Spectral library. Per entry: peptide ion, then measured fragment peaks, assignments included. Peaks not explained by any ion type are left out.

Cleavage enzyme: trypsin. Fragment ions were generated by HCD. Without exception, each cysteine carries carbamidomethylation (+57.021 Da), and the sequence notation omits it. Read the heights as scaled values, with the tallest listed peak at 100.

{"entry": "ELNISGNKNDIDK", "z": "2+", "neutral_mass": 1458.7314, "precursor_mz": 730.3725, "MZ": [215.139, 225.123, 243.133, 262.141, 339.165, 357.178, 375.222, 609.302, 721.369, 903.450, 990.481, 1103.572, 1217.593], "I": [47, 30, 33, 25, 52, 44, 17, 25, 19, 45, 100, 24, 21], "ion": ["a2", "b2-H2O", "b2", "y2", "b3-H2O", "b3", "y3", "y11²⁺", "parent-H2O²⁺", "y8", "y9", "y10", "y11"]}
Est. probability: 0.99

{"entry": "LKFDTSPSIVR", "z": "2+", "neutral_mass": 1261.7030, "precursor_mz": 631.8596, "MZ": [175.119, 389.259, 571.357, 658.387, 759.433, 874.460, 1021.528], "I": [16, 9, 16, 20, 40, 33, 100], "ion": ["y1", "b3", "y5", "y6", "y7", "y8", "y9"]}
Est. probability: 0.99

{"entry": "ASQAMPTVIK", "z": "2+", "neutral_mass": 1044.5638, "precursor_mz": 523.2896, "MZ": [129.102, 130.086, 131.081, 141.066, 147.113, 159.077, 173.129, 201.124, 216.098, 260.196, 269.125, 280.165, 287.135, 298.175, 359.265, 411.261, 435.251, 557.366, 688.406, 759.440, 870.473], "I": [59, 22, 29, 13, 52, 26, 12, 11, 26, 28, 19, 21, 18, 21, 11, 12, 37, 100, 32, 70, 18], "ion": ["y1-H2O", "y1-NH3", "a2", "b2-H2O", "y1", "b2", "int(TV-CO)", "int(TV)", "int(SQ)", "y2", "b3-H2O", "int(PTV-H2O)", "b3", "int(PTV)", "y3", "int(PTVI)", "y8-H2O²⁺", "y5", "y6", "y7", "y8-NH3"]}
Est. probability: 0.99

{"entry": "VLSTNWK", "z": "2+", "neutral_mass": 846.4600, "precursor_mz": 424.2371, "MZ": [129.103, 147.112, 159.091, 185.164, 213.159, 333.194, 447.233, 548.284, 635.314, 748.397], "I": [50, 45, 14, 100, 31, 32, 25, 14, 86, 30], "ion": ["y1-H2O", "y1", "Imm-W", "a2", "b2", "y2", "y3", "y4", "y5", "y6"]}
Est. probability: 0.99